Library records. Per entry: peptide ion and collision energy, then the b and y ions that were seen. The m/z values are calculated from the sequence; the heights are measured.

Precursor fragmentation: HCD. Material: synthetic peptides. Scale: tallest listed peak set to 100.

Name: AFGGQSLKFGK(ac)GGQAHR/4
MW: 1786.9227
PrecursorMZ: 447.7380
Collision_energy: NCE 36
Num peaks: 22
156.593 3 y2 2+
175.119 41 y1
219.113 13 b2
276.134 2 b3
284.651 2 y5 2+
312.178 20 y2
313.162 10 y6 2+
383.215 33 y3
398.215 12 y7 2+
426.725 8 y8 2+
500.260 12 y9 2+
511.274 12 y4
564.307 55 y10 2+
568.295 27 y5
620.849 10 y11 2+
625.316 100 y6
664.365 24 y12 2+
785.416 3 y15 2+
795.422 12 y7
852.443 62 y8
999.512 76 y9
1127.607 15 y10

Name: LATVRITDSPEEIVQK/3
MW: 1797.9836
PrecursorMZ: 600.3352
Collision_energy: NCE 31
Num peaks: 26
147.113 16 y1
185.128 33 b2
244.166 1 y4 2+
271.176 1 b5 2+
275.171 14 y2
286.176 2 b3
374.240 17 y3
421.735 45 y7 2+
465.251 5 y8 2+
487.324 10 y4
541.346 2 b5
616.366 18 y5
656.841 2 b12 2+
707.880 3 y12 2+
713.383 2 b13 2+
745.409 14 y6
757.415 15 y13 2+
807.938 100 y14 2+
842.462 28 y7
843.457 62 y15 2+
870.504 19 b8
929.494 13 y8
957.536 23 b9
1044.521 4 y9
1145.568 2 y10
1312.674 6 b12

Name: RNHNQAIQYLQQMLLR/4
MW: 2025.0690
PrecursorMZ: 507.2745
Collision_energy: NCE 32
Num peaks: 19
175.119 10 y1
288.203 6 y2
325.660 11 b5 2+
361.178 39 b6 2+
401.287 14 y3
408.210 1 b3
417.720 25 b7 2+
481.749 100 b8 2+
532.328 23 y4
563.281 36 b9 2+
580.298 3 b14 3+
619.823 4 b10 2+
650.312 1 b5
660.386 32 y5
683.852 1 b11 2+
721.349 5 b6
788.445 28 y6
834.433 13 b7
962.492 8 b8

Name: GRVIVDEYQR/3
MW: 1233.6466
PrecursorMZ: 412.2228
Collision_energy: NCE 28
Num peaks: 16
175.119 18 y1
213.645 1 b4 2+
214.130 6 b2
233.624 5 y3 2+
263.179 2 b5 2+
303.178 39 y2
313.198 19 b3
426.282 100 b4
466.241 62 y3
525.351 26 b5
589.320 2 y9 2+
595.283 34 y4
640.378 33 b6
710.310 60 y5
769.420 14 b7
809.379 5 y6

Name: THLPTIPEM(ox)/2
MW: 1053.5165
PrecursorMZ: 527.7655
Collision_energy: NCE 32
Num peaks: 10
166.053 36 y1
239.114 27 b2
295.096 10 y2
352.198 67 b3
392.149 100 y3
449.251 2 b4
505.233 2 y4
550.298 16 b5
663.382 26 b6
889.478 4 b8

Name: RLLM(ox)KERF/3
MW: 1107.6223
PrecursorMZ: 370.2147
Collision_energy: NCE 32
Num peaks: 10
166.086 5 y1
270.192 79 b2
290.166 6 y4 2+
322.187 22 y2
363.684 3 y5 2+
383.277 100 b3
451.230 94 y3
530.312 6 b4
579.325 61 y4
726.360 4 y5

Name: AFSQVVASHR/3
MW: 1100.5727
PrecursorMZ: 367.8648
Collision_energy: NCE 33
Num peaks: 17
156.593 2 y2 2+
175.119 51 y1
200.109 3 y3 2+
219.113 17 b2
235.627 4 y4 2+
285.161 2 y5 2+
306.145 3 b3
312.178 11 y2
399.210 33 y3
434.203 2 b4
442.241 2 y8 2+
470.247 100 y4
533.272 2 b5
569.315 95 y5
668.384 60 y6
796.442 4 y7
883.474 4 y8

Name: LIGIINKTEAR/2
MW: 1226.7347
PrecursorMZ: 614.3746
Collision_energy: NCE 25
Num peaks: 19
175.119 6 y1
227.175 21 b2
246.156 33 y2
284.197 33 b3
397.281 22 b4
416.238 7 y7 2+
472.780 8 y8 2+
476.246 12 y4
501.291 100 y9 2+
510.365 4 b5
557.833 28 y10 2+
604.341 8 y5
624.408 2 b6
718.384 33 y6
752.503 2 b7
831.468 60 y7
944.552 2 y8
982.593 18 b9
1001.574 63 y9